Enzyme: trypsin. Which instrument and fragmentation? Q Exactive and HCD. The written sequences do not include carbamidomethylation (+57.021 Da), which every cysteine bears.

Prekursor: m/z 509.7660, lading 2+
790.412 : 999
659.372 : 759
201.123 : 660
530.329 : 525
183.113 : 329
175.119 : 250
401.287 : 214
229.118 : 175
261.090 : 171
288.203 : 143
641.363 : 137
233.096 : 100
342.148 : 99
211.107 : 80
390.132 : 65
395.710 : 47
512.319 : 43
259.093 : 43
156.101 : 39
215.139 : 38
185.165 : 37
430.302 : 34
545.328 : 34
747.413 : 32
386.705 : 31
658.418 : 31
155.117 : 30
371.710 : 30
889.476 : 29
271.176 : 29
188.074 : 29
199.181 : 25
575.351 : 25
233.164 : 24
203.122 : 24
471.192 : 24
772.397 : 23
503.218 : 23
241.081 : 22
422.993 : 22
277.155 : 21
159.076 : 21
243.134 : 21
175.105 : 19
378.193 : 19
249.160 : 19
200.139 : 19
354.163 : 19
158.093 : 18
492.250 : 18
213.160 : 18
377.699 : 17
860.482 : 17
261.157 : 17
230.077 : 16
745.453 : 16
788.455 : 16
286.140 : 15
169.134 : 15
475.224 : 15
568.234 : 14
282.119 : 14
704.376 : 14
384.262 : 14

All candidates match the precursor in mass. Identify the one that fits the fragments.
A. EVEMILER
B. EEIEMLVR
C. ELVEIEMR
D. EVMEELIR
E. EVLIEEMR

Best fit: D

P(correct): 99%
Ion assignments: y1-NH3 158.093, y1 175.119, a2 201.123, b2-H2O 211.107, internal EL-CO 215.139, b2 229.118, internal ME-CO 233.096, internal EE-H2O 241.081, internal EL 243.134, internal EE 259.093, internal ME 261.090, y2-NH3 271.176, y2 288.203, b3-H2O 342.148, y3-NH3 384.262, y6-H2O++ 386.705, internal MEE 390.132, y6++ 395.710, y3 401.287, b4-H2O 471.192, internal MEEL 503.218, y4-H2O 512.319, y4 530.329, y5-H2O 641.363, y5 659.372, y6-H2O 772.397, y6 790.412, y7 889.476